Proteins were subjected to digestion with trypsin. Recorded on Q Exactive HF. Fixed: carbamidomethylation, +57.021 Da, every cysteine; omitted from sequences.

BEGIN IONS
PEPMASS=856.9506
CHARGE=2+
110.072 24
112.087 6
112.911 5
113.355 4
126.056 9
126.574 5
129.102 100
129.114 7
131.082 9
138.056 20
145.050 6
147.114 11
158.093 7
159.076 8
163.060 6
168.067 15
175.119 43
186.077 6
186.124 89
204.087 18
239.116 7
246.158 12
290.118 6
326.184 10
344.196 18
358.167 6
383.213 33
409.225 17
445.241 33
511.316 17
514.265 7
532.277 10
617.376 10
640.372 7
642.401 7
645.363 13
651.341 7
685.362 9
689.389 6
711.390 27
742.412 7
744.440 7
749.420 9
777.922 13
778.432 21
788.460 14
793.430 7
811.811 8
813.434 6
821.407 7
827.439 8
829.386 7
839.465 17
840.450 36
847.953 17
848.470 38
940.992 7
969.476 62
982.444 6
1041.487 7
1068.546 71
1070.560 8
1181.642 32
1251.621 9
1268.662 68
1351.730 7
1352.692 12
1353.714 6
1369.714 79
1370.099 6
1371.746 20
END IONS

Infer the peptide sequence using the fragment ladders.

Precursor record: m/z 856.9506 | charge 2+ | neutral mass 1711.887 Da.

Reading from the C-terminal end, the y series starts at water plus a proton (19.018):
y1 175.119: +156.101 = R
y2 246.158: +71.039 = A
y3 383.213: +137.055 = H
y4 511.316: +128.103 = K
y6 711.390: +200.074 = a gap, perhaps A + E
y7 840.450: +129.060 = E
y8 969.476: +129.026 = E
y9 1068.546: +99.070 = V
y10 1181.642: +113.096 = L/I
y11 1268.662: +87.020 = S
y12 1369.714: +101.052 = T
Mass difference, last y ion to MH+: 343.18 = an unassigned stretch

b ladder from the N-terminus, baseline proton = 1.007:
b2 159.076: +158.069 = a gap, perhaps A + S, or G + T
b4 344.196: +185.120 = a gap, perhaps G + K
b5 445.241: +101.045 = T
b6 532.277: +87.036 = S
b7 645.363: +113.086 = L/I
b8 744.440: +99.077 = V

From these steps alone: <gap 158.069><gap 185.120>TSLVEE<gap 200.074>KHAR. Any L could be I.

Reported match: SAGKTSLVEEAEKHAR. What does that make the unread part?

SA weighs 158.069, for the gap of 158.069.
GK weighs 185.116, for the gap of 185.120.
AE weighs 200.080, for the gap of 200.074.
Calculated mass 1711.885 Da; observed 1711.887 Da.

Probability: 99%
Annotation: 110.072 = H immonium | 112.087 = R-NH3 immonium | 129.114 = R immonium | 131.082 = a(2) | 158.093 = y(1)-NH3 | 159.076 = b(2) | 175.119 = y(1) | 186.124 = int GK | 246.158 = y(2) | 326.184 = b(4)-H2O | 344.196 = b(4) | 383.213 = y(3) | 445.241 = b(5) | 511.316 = y(4) | 514.265 = b(6)-H2O | 532.277 = b(6) | 645.363 = b(7) | 685.362 = y(12)++ | 711.390 = y(6) | 744.440 = b(8) | 749.420 = y(13)++ | 777.922 = y(14)++ | 813.434 = y(15)++ | 840.450 = y(7) | 847.953 = precursor-H2O++ | 969.476 = y(8) | 1068.546 = y(9) | 1181.642 = y(10) | 1251.621 = y(11)-NH3 | 1268.662 = y(11) | 1351.730 = y(12)-H2O | 1352.692 = y(12)-NH3 | 1369.714 = y(12)